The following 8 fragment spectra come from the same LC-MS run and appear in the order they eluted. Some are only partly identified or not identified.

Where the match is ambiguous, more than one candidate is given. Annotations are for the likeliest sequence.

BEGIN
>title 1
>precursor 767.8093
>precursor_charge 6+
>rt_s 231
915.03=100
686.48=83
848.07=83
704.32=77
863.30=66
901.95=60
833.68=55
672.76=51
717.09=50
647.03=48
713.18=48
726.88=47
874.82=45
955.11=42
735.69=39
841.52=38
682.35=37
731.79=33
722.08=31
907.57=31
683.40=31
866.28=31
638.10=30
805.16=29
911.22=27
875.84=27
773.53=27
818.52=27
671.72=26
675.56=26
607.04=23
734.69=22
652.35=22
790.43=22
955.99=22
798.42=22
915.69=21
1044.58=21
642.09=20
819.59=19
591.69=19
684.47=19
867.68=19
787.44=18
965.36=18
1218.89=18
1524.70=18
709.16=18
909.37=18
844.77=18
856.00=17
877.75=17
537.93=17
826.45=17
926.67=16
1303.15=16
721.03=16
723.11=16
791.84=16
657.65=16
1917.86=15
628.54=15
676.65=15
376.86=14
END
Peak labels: -
Likeliest peptide: unassigned

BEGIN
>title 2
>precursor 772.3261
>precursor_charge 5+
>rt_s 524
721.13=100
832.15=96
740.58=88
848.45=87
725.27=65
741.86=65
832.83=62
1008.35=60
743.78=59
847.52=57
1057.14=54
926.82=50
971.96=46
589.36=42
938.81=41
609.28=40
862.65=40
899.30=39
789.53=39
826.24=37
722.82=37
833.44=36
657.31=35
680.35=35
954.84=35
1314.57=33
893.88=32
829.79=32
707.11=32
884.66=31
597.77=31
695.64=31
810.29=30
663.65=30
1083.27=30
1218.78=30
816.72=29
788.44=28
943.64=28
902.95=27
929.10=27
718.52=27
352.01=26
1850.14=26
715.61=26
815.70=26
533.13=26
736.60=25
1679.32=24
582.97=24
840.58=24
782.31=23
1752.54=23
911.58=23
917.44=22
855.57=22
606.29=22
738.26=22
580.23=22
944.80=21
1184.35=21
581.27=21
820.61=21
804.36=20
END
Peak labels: -
Likeliest peptide: no confident match

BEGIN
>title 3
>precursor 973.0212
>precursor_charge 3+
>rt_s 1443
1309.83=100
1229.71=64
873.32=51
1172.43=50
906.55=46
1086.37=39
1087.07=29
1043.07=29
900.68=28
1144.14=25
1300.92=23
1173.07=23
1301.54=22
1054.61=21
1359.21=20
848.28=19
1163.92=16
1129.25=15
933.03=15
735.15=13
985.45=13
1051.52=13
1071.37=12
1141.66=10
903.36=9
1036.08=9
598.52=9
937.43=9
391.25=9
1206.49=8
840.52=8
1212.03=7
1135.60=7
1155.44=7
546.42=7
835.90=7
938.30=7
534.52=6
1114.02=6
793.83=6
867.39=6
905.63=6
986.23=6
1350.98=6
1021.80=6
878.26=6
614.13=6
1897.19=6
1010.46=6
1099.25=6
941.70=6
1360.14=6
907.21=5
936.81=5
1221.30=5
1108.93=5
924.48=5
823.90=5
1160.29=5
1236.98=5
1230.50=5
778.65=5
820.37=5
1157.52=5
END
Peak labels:
y3: 391.25
y12 2+: 735.15
y14 2+: 848.28
y15 2+: 905.63
y16 2+: 985.45
y17 2+: 1043.07
y18 2+: 1086.37
y19 2+: 1144.14
y20 2+: 1172.43
y21 2+: 1229.71
y22 2+: 1309.83
y22 3+: 873.32
y23 2+: 1359.21
y23 3+: 906.55
b20 2+: 1141.66
b6-NH3: 614.13
y23-H2O 3+ or y23-NH3 3+: 900.68
b21 2+ or b11-NH3: 1206.49
y22-NH3 2+ or y22-H2O 2+: 1300.92
Likeliest peptide: SLVC[Carbamidomethyl]NGDSDC[Carbamidomethyl]DED[Dehydrated]SADEDRC[Carbamidomethyl]EDSER 50% or SLVC[Carbamidomethyl]NGDSDC[Carbamidomethyl]DE[Dehydrated]DSADEDRC[Carbamidomethyl]EDSER 10% or SLVC[Carbamidomethyl]NGDSDC[Carbamidomethyl]D[Dehydrated]EDSADEDRC[Carbamidomethyl]EDSER 10% or SLVC[Carbamidomethyl]NGDSDC[Carbamidomethyl]DEDSAD[Dehydrated]EDRC[Carbamidomethyl]EDSER 5% or something unlisted 25%
The fragments leave the site open.

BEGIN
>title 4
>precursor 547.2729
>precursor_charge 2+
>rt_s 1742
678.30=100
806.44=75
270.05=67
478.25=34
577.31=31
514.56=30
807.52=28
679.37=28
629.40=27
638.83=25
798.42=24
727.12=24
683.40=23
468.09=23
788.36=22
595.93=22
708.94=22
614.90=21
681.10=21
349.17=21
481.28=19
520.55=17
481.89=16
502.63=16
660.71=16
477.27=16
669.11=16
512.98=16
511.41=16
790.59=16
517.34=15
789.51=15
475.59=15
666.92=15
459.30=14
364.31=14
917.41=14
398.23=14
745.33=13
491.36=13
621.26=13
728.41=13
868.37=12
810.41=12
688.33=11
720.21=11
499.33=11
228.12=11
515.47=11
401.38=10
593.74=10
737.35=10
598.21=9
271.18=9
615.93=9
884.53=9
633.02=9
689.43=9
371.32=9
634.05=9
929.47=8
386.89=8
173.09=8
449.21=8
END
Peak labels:
y3: 349.17
y4: 478.25
y5: 577.31
y6: 678.30
y7: 806.44
b4: 517.34
b6: 745.33
b2-H2O: 270.05
b3-H2O: 398.23
b4-H2O: 499.33
b7-H2O: 798.42
b8-H2O: 929.47
y7-H2O or a7: 788.36
y6 M+1: 679.37
y7 M+1: 807.52
Likeliest peptide: [Formyl]-MKQTVEAMK 50% or MK[Formyl]QTVEAMK 40%
The fragments leave the site open.

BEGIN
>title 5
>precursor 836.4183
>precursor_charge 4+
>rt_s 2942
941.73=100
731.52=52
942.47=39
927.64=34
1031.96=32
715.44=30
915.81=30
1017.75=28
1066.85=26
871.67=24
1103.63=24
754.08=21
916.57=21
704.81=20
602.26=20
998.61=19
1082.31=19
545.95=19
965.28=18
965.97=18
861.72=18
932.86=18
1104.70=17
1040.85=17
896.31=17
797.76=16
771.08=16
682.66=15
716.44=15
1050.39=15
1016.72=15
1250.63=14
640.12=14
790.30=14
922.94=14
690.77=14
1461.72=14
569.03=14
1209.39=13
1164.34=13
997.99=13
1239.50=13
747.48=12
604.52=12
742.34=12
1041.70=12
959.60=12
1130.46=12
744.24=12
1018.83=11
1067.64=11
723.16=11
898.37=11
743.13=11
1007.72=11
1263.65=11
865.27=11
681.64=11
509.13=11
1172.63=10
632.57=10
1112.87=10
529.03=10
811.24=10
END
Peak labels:
y5: 602.26
y6: 715.44
y9: 1016.72
y10: 1103.63
y11: 1263.65
y11 2+: 632.57
y13: 1461.72
y13 2+: 731.52
y22 2+: 1239.50
y24 3+: 927.64
b11: 1250.63
b13 2+: 754.08
b15 2+: 861.72
b16 2+: 941.73
b18 2+: 1040.85
b20 2+: 1164.34
y9-H2O or y26 3+: 998.61
b18-H2O 2+ or b18-NH3 2+: 1031.96
y6 M+1: 716.44
y10 M+1: 1104.70
Likeliest peptide: [Formyl]-KGHVLFRPTVSQQQSC[Carbamidomethyl]PTC[Carbamidomethyl]STSLLNGHFK 65% or KGHVLFRPTVS[Formyl]QQQSC[Carbamidomethyl]PTC[Carbamidomethyl]STSLLNGHFK 5% or something unlisted 30%
The fragments leave the site open.

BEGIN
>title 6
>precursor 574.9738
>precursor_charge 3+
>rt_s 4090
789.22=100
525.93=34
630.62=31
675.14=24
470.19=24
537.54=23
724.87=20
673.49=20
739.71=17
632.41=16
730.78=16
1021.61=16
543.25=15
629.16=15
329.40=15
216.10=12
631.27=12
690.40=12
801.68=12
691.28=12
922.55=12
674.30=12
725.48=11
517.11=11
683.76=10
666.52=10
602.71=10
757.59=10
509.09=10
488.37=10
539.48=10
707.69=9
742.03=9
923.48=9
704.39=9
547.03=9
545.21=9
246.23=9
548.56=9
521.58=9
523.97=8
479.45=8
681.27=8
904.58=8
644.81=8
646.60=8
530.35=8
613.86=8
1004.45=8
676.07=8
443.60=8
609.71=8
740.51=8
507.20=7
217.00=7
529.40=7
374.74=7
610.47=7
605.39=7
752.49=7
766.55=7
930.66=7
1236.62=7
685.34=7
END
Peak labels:
y2: 246.23
y6: 673.49
y7: 801.68
y8: 930.66
y9 2+: 539.48
b4: 488.37
b5: 545.21
b6: 646.60
b8: 922.55
b9 2+: 525.93
b11: 1236.62
b13 2+: 739.71
b14 2+: 789.22
y9-H2O 2+: 530.35
b8-H2O: 904.58
b8 M+1: 923.48
Likeliest peptide: [Formyl]-KFPSGTFEQVSQLVK 75% or KFPSGT[Formyl]FEQVSQLVK 5% or something unlisted 20%
The fragments leave the site open.

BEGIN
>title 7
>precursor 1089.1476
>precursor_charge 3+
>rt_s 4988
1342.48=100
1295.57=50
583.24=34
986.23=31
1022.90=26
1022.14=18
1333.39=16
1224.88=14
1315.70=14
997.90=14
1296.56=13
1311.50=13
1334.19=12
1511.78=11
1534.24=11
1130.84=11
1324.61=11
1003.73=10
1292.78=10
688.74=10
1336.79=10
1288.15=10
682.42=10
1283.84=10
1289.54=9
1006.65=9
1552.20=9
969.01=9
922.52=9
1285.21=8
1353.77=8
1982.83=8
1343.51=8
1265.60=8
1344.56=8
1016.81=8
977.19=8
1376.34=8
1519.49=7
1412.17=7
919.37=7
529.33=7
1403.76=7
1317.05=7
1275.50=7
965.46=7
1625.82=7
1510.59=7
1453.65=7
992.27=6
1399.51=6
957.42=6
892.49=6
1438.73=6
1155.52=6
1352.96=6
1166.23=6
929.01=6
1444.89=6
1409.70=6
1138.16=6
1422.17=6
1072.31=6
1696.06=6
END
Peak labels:
y4: 583.24
y5: 682.42
y7: 892.49
y9: 1006.65
y12: 1265.60
y17 2+: 929.01
y19 2+: 986.23
b12: 1295.57
b14: 1409.70
b15: 1510.59
b16: 1625.82
b22 2+: 1130.84
b26 2+: 1292.78
b27 2+: 1342.48
b28 2+: 1422.17
y23-H2O 2+: 1166.23
b19-H2O: 1982.83
b26-H2O 2+: 1283.84
b27-H2O 2+: 1333.39
a13: 1324.61
b12 M+1: 1296.56
Likeliest peptide: [Formyl]-VQSTELC[Carbamidomethyl]AGHLAGGTDSC[Carbamidomethyl]QGDSGGPLVC[Carbamidomethyl]FEK 30% or VQS[Formyl]TELC[Carbamidomethyl]AGHLAGGTDSC[Carbamidomethyl]QGDSGGPLVC[Carbamidomethyl]FEK 5% or something unlisted 65%
The fragments leave the site open.

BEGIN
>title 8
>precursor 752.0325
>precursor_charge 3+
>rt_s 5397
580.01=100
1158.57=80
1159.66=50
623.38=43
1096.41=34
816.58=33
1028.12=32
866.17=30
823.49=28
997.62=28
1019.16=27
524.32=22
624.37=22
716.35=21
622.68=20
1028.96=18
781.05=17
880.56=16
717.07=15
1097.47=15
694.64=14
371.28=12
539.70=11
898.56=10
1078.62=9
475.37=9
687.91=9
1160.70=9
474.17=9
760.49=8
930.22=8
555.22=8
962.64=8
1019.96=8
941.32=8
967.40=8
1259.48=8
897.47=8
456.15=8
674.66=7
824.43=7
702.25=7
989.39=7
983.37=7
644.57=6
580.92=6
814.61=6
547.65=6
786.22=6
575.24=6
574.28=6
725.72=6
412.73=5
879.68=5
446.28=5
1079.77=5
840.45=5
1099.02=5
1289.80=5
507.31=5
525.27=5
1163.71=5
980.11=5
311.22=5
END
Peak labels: -
Likeliest peptide: no reliable match

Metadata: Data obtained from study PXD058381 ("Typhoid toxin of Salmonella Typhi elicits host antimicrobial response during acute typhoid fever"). Material from Homo sapiens was analysed. Proteolysis: trypsin. The fragmentation method was CID, and the measurements were made on LTQ Orbitrap Elite. Fragment m/z values are accurate only to about 0.5.